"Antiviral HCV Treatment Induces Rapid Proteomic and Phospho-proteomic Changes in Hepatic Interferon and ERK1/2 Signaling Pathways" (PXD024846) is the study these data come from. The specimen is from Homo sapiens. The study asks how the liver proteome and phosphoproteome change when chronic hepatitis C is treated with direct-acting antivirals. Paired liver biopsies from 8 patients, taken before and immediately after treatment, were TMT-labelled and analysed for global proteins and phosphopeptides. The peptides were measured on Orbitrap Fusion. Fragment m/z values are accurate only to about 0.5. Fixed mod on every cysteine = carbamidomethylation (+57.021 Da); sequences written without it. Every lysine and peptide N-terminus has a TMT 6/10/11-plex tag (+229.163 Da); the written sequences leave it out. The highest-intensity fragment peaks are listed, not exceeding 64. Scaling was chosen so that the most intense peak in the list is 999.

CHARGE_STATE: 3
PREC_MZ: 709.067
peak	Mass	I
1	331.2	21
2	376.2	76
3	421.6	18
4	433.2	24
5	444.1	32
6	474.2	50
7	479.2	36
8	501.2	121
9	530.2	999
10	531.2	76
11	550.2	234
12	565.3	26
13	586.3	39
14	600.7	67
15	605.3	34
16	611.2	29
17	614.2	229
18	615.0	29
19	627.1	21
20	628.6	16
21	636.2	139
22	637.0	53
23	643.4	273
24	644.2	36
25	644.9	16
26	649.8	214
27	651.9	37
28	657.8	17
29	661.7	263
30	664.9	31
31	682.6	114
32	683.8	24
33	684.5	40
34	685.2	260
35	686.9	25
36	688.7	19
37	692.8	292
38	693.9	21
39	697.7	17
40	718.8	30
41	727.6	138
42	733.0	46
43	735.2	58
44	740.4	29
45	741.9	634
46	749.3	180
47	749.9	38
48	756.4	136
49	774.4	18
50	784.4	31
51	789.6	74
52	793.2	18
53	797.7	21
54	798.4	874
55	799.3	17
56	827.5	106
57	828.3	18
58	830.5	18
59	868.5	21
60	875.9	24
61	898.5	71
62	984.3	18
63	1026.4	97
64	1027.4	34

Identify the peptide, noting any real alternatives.
KTS(ph)EDQAAILPGK
ID confidence: highly likely
Alternatives: KT(ph)SEDQAAILPGK [less likely]
Localization is not certain.

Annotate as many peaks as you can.
376.2 -> y1 | 433.2 -> y2 | 501.2 -> b5-H3PO4++ | 530.2 -> y3 | 531.2 -> y3 isotope | 550.2 -> b5++ | 565.3 -> b6-H3PO4++ | 600.7 -> b7-H3PO4++ | 614.2 -> b6++ | 636.2 -> b8-H3PO4++ or y10++ | 643.4 -> y4 | 644.2 -> y4 isotope | 649.8 -> b7++ | 685.2 -> b8++ | 692.8 -> b9-H3PO4++ | 741.9 -> b9++ | 749.3 -> b10-H3PO4++ | 756.4 -> y5 | 798.4 -> b10++ | 827.5 -> y6 | 828.3 -> y6 isotope | 898.5 -> y7 | 1026.4 -> y8 | 1027.4 -> y8 isotope

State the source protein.
Nuclear factor of activated T-cells, cytoplasmic 3 (NFATC3, Q12968), residues 342 to 354.

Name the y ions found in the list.
y1, y2, y3, y4, y5, y6, y7 and y8.

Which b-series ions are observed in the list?
b5, b6, b7, b8, b9 and b10.